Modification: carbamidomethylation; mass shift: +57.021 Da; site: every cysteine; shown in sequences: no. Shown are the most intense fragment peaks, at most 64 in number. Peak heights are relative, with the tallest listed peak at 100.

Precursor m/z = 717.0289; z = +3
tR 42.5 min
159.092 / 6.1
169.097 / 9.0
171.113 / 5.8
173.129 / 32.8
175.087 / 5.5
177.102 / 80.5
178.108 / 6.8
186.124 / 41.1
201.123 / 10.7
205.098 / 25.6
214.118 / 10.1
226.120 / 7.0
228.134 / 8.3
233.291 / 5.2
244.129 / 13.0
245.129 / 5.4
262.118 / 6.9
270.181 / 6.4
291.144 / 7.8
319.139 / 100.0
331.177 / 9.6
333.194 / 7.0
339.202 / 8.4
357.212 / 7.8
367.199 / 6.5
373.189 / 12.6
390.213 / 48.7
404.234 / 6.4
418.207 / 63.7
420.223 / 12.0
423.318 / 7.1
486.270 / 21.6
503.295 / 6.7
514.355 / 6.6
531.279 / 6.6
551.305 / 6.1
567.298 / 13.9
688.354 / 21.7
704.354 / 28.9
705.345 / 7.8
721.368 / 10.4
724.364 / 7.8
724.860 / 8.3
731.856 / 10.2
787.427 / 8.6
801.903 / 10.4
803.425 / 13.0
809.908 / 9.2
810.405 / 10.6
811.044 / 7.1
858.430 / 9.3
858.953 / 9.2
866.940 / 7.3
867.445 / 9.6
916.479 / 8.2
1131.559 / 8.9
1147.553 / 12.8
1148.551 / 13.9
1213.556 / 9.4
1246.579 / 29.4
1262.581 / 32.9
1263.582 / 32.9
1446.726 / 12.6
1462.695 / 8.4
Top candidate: GFNVIGVSIDSEQVHYAWK
Confidence: high
Modifications: none
Chemical formula: C99H145N25O29
Precursor error: +0.4 ppm
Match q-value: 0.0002
Protein: 26 kDa antigen (AA973_06425, A0A1A9HAC5)
Protein's organism: Helicobacter pylori
Order not shown by the fragments: G1-F2, G6-V7, S8-I9, S11-Q13, W18-K19
Annotation:
159.092 / 6.1 W immonium
169.097 / 9.0 unknown
171.113 / 5.8 int(IG)
173.129 / 32.8 int(SI-28)
175.087 / 5.5 unknown
177.102 / 80.5 a2
178.108 / 6.8 a2 iso1
186.124 / 41.1 int(NV-28)
201.123 / 10.7 int(SI)
205.098 / 25.6 b2
214.118 / 10.1 int(NV)
226.120 / 7.0 int(GVS-18)
228.134 / 8.3 int(QV)
233.291 / 5.2 unknown
244.129 / 13.0 int(GVS)
245.129 / 5.4 unknown
262.118 / 6.9 int(FN)
270.181 / 6.4 int(VIG)
291.144 / 7.8 a3
319.139 / 100.0 b3
331.177 / 9.6 unknown
333.194 / 7.0 y2
339.202 / 8.4 unknown
357.212 / 7.8 int(IGVS)
367.199 / 6.5 unknown
373.189 / 12.6 unknown
390.213 / 48.7 a4
404.234 / 6.4 y3
418.207 / 63.7 b4
420.223 / 12.0 unknown
423.318 / 7.1 unknown
486.270 / 21.6 unknown
503.295 / 6.7 unknown
514.355 / 6.6 unknown
531.279 / 6.6 unknown
551.305 / 6.1 unknown
567.298 / 13.9 y4
688.354 / 21.7 unknown
704.354 / 28.9 y5
705.345 / 7.8 unknown
721.368 / 10.4 unknown
724.364 / 7.8 unknown
724.860 / 8.3 unknown
731.856 / 10.2 y12(2+)
787.427 / 8.6 unknown
801.903 / 10.4 unknown
803.425 / 13.0 y6
809.908 / 9.2 y14(2+)
810.405 / 10.6 y14(2+) iso1
811.044 / 7.1 unknown
858.430 / 9.3 unknown
858.953 / 9.2 unknown
866.940 / 7.3 unknown
867.445 / 9.6 unknown
916.479 / 8.2 unknown
1131.559 / 8.9 unknown
1147.553 / 12.8 y9
1148.551 / 13.9 y9 iso1
1213.556 / 9.4 unknown
1246.579 / 29.4 unknown
1262.581 / 32.9 y10
1263.582 / 32.9 y10 iso1
1446.726 / 12.6 unknown
1462.695 / 8.4 y12

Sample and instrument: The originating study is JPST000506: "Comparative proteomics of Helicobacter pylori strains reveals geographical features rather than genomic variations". Sample details: organism: Helicobacter pylori. Digestion protease: trypsin.